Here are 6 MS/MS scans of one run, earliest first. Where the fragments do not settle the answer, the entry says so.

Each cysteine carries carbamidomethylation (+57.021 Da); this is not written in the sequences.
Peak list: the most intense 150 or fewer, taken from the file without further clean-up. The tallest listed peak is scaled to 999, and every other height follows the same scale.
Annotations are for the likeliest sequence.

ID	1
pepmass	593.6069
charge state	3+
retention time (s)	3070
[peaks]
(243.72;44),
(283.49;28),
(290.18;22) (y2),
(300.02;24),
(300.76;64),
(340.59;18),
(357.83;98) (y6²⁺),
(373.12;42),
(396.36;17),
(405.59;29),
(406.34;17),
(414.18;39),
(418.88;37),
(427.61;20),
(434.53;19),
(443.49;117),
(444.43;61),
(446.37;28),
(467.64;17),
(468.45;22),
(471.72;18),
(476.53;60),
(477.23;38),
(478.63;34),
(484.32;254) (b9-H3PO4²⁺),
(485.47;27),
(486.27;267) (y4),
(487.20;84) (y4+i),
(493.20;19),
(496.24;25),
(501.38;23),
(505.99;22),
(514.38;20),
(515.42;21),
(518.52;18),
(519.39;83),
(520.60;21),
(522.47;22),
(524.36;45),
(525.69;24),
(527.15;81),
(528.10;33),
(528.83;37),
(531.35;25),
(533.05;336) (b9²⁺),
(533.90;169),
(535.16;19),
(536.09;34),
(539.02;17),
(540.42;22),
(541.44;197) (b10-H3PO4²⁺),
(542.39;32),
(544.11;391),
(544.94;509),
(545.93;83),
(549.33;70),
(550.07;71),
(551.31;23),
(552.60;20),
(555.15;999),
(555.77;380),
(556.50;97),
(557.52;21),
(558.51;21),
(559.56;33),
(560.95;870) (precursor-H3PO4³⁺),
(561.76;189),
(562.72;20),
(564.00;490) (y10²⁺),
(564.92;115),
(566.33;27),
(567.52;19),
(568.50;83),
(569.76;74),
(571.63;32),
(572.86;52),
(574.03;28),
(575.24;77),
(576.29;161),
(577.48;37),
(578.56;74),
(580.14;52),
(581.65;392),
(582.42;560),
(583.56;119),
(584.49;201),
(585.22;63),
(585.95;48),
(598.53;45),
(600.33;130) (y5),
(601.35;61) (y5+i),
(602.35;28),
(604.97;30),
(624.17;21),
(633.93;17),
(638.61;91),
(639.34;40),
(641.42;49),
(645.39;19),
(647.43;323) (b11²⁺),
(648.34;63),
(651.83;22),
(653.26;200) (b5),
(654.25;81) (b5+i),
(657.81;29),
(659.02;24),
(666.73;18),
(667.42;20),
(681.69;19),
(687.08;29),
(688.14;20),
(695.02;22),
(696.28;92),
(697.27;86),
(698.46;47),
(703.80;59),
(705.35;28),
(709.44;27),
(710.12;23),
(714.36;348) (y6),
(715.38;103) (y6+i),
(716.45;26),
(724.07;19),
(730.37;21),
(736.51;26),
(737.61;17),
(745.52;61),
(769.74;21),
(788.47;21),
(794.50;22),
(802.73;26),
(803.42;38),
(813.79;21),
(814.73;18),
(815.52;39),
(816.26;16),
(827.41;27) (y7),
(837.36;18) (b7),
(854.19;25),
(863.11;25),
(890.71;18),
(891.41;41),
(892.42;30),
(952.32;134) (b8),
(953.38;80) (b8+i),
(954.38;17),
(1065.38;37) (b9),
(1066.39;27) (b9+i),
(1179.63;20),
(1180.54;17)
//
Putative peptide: RT[Phospho]ESVPSDINNPVDR (moderate) or RTES[Phospho]VPSDINNPVDR (very low)
These differ only in where the modification sits.
Species: Mus musculus

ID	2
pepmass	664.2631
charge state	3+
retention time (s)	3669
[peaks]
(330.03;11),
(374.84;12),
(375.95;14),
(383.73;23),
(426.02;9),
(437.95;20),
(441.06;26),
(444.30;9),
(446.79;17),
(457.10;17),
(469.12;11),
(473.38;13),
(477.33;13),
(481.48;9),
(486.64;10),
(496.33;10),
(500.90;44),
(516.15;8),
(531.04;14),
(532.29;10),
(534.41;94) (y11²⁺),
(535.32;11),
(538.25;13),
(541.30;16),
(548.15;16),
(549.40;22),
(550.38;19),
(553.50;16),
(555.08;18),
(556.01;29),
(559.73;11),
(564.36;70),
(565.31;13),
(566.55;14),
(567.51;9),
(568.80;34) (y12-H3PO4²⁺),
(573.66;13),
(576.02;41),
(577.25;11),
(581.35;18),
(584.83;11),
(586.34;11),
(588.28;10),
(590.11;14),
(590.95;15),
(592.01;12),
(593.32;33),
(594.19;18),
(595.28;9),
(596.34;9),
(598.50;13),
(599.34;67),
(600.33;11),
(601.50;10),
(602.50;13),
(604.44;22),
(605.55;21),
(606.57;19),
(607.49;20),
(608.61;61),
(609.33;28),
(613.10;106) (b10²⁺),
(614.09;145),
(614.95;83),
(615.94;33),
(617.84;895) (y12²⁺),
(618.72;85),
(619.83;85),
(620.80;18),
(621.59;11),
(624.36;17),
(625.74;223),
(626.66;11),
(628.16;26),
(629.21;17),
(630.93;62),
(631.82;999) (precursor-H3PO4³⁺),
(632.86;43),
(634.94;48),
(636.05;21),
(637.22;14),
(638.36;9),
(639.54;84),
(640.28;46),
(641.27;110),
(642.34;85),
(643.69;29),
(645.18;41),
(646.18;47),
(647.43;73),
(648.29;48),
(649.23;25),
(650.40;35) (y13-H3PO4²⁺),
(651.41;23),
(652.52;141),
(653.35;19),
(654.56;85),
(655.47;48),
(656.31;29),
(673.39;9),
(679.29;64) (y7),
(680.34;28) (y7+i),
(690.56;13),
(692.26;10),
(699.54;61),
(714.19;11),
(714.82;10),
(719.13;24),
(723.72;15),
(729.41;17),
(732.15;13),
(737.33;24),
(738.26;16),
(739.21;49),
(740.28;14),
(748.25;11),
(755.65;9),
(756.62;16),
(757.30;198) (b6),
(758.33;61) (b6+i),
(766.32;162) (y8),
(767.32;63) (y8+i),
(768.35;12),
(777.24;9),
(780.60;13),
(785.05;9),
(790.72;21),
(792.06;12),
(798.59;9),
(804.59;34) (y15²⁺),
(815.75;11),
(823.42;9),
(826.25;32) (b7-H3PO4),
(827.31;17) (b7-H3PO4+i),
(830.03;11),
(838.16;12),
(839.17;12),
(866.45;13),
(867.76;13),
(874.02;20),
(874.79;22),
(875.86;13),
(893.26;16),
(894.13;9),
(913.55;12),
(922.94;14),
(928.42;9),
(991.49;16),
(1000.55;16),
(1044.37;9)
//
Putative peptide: ESS[Phospho]PLYS[Phospho]PGFSDSTSAAK (moderate) or ES[Phospho]SPLYS[Phospho]PGFSDSTSAAK (very low)
These differ only in where the modification sits.
Species: Mus musculus

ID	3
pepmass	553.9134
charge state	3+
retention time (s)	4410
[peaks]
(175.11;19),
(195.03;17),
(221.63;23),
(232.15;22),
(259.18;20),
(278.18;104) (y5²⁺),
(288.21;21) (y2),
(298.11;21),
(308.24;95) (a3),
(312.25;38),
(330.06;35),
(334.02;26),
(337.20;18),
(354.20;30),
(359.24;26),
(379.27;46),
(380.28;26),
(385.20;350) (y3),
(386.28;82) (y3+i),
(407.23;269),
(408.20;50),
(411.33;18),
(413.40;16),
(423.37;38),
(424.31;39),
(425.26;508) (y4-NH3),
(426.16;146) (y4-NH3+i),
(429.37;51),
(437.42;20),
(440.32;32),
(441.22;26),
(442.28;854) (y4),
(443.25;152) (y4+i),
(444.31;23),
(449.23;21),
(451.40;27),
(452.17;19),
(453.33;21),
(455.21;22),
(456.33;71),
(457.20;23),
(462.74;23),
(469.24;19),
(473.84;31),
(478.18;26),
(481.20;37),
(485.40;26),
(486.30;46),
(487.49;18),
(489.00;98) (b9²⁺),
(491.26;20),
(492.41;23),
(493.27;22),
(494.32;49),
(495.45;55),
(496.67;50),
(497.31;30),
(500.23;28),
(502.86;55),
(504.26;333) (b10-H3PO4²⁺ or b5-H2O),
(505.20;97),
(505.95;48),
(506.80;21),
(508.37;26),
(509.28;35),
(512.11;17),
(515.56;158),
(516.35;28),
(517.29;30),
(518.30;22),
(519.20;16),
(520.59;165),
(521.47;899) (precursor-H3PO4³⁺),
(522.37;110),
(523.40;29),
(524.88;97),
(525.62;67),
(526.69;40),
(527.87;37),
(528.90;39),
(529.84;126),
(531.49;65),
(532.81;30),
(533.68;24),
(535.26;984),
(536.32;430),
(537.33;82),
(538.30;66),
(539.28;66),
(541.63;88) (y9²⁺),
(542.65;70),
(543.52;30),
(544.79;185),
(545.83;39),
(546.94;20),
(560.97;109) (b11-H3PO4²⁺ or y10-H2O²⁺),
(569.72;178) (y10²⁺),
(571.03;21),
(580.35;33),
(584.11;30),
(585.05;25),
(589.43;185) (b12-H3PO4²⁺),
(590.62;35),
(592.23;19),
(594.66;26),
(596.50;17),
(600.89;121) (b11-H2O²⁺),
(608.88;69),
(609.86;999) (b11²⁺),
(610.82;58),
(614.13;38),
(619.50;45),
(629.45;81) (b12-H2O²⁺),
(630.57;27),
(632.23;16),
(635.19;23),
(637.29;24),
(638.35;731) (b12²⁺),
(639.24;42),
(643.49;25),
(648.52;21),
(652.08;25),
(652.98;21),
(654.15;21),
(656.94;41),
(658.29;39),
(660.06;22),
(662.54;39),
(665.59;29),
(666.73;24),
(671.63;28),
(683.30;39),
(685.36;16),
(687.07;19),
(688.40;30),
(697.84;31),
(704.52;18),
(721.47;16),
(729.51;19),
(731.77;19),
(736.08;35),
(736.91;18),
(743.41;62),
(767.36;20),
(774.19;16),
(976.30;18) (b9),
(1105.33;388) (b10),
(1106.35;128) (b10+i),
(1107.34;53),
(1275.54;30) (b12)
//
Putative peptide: TSFSVGS[Phospho]DDELGPIR (high)
Calculated monoisotopic mass: 1658.7189 Da
Mass error: -0.3 ppm
Species: Mus musculus

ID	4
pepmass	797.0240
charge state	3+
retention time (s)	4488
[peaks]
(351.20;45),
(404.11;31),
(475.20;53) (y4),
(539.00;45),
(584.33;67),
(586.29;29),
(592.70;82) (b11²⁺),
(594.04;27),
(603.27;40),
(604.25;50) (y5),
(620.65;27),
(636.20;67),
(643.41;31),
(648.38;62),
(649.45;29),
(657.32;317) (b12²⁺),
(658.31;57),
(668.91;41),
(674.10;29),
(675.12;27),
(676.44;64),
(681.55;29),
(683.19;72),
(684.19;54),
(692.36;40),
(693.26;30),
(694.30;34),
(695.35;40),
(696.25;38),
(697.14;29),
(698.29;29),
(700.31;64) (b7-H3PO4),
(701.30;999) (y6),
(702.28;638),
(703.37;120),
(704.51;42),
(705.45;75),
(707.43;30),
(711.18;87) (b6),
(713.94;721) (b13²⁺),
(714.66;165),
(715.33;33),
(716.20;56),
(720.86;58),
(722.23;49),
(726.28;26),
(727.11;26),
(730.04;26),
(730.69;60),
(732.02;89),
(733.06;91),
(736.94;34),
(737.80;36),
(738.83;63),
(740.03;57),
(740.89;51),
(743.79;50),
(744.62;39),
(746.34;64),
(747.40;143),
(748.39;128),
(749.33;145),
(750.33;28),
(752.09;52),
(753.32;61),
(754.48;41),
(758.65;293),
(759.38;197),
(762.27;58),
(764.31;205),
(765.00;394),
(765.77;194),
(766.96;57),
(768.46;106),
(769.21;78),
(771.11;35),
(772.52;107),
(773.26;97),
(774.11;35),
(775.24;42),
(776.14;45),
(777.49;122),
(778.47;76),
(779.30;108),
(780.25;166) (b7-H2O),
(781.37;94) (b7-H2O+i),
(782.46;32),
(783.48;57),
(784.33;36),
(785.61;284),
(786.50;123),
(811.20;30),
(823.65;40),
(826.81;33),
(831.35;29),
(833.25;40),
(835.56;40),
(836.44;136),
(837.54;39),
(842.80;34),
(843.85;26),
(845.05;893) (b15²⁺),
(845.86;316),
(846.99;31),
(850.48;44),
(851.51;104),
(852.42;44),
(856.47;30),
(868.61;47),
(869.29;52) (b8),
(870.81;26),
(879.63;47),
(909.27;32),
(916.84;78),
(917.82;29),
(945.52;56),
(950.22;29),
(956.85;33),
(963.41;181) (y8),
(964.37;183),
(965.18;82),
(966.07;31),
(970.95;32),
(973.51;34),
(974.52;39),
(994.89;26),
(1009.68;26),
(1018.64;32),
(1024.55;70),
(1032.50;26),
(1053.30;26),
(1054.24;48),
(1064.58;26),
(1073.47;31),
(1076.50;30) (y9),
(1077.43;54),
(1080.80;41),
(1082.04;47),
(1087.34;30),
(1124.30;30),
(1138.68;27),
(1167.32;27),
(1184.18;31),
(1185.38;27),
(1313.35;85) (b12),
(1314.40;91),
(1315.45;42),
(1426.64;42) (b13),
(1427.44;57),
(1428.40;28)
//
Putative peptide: QNS[Phospho]ATESADSIEIYVPEAQTR (high) or QNSAT[Phospho]ESADSIEIYVPEAQTR (very low)
These differ only in where the modification sits.
Calculated monoisotopic mass: 2388.0482 Da
Mass error: +0.8 ppm
Species: Mus musculus

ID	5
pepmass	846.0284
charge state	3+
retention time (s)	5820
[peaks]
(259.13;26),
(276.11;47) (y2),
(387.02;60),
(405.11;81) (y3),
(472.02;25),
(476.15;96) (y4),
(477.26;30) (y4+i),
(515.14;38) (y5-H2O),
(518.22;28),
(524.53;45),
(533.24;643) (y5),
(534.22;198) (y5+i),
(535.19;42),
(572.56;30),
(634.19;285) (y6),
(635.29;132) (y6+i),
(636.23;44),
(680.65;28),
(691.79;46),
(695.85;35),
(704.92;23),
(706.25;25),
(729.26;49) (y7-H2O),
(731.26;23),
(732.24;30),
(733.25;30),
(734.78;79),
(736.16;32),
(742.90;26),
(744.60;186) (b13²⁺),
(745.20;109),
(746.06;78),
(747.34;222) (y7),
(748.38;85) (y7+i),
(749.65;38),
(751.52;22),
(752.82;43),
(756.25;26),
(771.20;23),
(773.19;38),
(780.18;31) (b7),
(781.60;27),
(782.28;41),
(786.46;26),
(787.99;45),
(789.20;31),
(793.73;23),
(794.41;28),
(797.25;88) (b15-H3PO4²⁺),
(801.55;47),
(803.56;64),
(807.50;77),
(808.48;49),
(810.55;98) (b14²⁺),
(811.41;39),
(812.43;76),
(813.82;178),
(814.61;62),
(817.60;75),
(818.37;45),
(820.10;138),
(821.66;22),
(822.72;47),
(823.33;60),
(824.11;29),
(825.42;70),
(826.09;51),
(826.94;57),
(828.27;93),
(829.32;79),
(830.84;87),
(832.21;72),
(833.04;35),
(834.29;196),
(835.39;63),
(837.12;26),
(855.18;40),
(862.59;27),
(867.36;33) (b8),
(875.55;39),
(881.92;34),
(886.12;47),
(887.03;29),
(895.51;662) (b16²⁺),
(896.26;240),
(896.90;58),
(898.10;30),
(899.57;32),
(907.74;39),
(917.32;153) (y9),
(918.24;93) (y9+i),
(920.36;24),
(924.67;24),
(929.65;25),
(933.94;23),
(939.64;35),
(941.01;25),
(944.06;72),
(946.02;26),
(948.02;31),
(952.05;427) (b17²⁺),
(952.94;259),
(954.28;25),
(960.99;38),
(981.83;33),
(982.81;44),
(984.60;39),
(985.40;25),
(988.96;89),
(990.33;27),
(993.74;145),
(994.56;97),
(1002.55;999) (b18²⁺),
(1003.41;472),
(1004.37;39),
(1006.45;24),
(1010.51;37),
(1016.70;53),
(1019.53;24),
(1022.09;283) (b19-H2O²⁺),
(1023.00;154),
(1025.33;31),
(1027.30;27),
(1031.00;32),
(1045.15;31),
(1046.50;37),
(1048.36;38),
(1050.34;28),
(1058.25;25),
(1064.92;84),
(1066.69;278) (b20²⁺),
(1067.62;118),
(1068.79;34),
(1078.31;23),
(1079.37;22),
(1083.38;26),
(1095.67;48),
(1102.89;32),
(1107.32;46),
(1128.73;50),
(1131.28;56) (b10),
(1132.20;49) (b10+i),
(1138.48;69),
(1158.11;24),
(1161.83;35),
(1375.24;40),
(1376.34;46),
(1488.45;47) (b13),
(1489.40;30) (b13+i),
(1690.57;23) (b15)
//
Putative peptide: YVEDTDGSS[Phospho]PEDLMAVLTGAEEK (high)
Calculated monoisotopic mass: 2535.0612 Da
Mass error: +0.9 ppm
Species: Mus musculus

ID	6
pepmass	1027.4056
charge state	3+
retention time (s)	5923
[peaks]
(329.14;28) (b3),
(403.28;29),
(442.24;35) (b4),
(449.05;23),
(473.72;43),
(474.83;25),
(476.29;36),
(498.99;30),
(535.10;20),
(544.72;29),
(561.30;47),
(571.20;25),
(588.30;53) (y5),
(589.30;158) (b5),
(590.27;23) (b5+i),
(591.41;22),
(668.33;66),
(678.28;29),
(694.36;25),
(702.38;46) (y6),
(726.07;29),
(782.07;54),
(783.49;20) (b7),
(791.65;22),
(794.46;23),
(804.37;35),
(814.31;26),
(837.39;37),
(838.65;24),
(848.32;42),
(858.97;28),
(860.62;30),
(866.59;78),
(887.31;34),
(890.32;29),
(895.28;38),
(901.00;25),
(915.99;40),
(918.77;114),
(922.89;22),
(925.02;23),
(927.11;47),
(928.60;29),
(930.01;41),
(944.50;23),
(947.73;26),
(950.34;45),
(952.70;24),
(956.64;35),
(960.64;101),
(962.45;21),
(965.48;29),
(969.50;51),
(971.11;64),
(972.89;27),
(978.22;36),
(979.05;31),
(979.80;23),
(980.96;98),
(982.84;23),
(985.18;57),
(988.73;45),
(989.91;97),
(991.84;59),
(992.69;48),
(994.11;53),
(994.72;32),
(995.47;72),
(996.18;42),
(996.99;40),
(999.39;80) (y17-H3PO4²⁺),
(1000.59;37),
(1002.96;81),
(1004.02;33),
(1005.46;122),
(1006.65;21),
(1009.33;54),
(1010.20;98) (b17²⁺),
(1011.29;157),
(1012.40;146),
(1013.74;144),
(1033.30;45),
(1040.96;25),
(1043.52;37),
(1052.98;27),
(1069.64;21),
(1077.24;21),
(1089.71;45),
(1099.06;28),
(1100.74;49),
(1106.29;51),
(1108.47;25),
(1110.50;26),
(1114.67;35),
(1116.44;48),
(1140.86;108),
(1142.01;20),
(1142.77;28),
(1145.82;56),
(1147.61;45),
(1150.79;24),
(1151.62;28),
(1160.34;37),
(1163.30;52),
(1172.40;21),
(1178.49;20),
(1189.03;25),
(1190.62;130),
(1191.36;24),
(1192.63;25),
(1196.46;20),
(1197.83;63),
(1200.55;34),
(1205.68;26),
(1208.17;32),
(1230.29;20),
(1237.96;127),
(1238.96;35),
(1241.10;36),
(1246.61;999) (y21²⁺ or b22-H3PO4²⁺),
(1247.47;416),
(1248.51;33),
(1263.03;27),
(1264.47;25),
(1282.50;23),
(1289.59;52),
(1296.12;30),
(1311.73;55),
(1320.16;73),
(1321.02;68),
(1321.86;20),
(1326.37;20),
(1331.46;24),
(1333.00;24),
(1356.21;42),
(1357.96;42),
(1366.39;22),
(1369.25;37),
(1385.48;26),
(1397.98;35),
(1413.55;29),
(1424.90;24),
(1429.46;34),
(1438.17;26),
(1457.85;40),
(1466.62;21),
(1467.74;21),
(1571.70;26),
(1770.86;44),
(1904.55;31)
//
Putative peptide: AWALFPPSDDYDDT[Phospho]DDDDPFNPQESK (low) or AWALFPPSDDY[Phospho]DDTDDDDPFNPQESK (very low) or AWALFPPS[Phospho]DDYDDTDDDDPFNPQESK (very low)
These differ only in where the modification sits.
Species: Mus musculus

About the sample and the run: Origin (species): Mus musculus. The sample: material: hippocampus; time: 9 months of age; extract: TiO2-enriched phosphopeptides. The peptides come from proteins digested with trypsin. Recorded with CID fragmentation (instrument: LTQ Orbitrap Elite). Fragments were measured at unit resolution, so match them within 0.5 m/z.